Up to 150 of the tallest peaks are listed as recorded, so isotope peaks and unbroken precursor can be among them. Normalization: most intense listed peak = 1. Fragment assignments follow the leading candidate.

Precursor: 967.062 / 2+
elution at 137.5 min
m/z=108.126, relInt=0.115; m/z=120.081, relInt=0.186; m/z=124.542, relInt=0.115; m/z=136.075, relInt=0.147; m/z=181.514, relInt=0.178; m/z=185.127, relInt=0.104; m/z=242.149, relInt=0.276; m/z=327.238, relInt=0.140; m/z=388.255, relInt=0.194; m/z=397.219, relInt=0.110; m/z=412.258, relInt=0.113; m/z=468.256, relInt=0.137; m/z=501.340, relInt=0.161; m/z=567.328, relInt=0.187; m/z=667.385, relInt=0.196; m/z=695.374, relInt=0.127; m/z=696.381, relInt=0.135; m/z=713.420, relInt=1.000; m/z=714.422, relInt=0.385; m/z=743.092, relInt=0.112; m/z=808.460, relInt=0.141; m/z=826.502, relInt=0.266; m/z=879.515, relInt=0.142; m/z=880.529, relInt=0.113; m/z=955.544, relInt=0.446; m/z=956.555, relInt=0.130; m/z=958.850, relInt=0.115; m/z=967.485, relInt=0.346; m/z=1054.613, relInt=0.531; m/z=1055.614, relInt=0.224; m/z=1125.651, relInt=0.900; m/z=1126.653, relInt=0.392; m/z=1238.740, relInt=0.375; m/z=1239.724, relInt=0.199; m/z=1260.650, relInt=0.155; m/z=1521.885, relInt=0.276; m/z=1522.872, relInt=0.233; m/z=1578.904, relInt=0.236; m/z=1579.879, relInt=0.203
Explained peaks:
m/z 185.13: b2+
m/z 242.15: b3+
m/z 388.26: y3+
m/z 412.26: b5+
m/z 501.34: y4+
m/z 567.33: int PWLAV
m/z 695.37: b7+
m/z 696.38: y6-NH3+
m/z 713.42: y6+
m/z 714.42: y6+ M+1
m/z 808.46: b8+
m/z 826.50: y7+
m/z 879.52: b9+
m/z 955.54: y8+
m/z 956.56: y8+ M+1
m/z 1054.61: y9+
m/z 1055.61: y9+ M+1
m/z 1125.65: y10+
m/z 1126.65: y10+ M+1
m/z 1238.74: y11+
m/z 1521.89: y13+
m/z 1578.90: y14+
Best match: ALGLGPWLAVEIPDLIQK
ID confidence: 99%
Alternative assignments: n/a
PTMs: none; Theoretical neutral mass: 1932.1084 Da; Intensity explained: 71%; Taxon: Homo sapiens; Measured neutral mass: 1932.109 Da; Residues whose order the peaks leave open: A1-L2, P6-W7, P13-D14, I16-K18

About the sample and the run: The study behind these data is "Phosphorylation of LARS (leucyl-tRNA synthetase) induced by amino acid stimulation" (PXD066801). The specimen is from Homo sapiens. Sample details: strain: HEK293T; material: cells; genotype: overexpression of FLAG-tagged LARS; extract: anti-FLAG affinity purification, in-gel digest of LARS band. Protease: trypsin. The instrument used was Orbitrap Eclipse.